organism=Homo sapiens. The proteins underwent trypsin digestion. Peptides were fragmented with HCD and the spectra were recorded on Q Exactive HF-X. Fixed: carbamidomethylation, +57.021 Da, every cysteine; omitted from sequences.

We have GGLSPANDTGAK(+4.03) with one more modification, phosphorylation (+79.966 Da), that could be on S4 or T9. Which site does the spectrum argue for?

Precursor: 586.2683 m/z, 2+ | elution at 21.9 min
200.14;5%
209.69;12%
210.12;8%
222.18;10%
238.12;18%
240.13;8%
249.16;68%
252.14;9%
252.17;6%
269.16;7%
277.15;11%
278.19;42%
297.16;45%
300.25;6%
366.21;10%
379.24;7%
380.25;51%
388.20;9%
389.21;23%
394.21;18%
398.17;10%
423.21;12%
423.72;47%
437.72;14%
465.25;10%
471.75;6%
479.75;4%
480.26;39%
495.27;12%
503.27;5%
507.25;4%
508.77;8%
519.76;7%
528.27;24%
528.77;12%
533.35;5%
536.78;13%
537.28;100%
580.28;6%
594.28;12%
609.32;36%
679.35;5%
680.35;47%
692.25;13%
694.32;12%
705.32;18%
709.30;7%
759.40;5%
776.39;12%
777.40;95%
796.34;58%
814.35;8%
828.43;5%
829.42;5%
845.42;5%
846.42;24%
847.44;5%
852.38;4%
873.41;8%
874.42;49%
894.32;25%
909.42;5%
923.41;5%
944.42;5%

Fits S4, not T9: y4 at 380.25, y7 at 680.35 and y8 at 777.40. The location is S4: GGLS(+79.97)PANDTGAK(+4.03).

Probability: 99%
Assigned peaks: {"222.18": "y2", "380.25": "y4", "495.27": "y5", "609.32": "y6", "680.35": "y7", "777.40": "y8", "389.21": "y8^2", "759.40": "y8-H2O", "846.42": "y9-H3PO4", "423.72": "y9-H3PO4^2", "480.26": "y10-H3PO4^2", "508.77": "y11-H3PO4^2", "210.12": "b3-H2O", "297.16": "b4-H3PO4", "394.21": "b5-H3PO4", "465.25": "b6-H3PO4", "694.32": "b8-H3PO4", "852.38": "b10-H3PO4", "923.41": "b11-H3PO4", "200.14": "a3", "537.28": "precursor-H3PO4^2", "398.17": "int(PAND)"}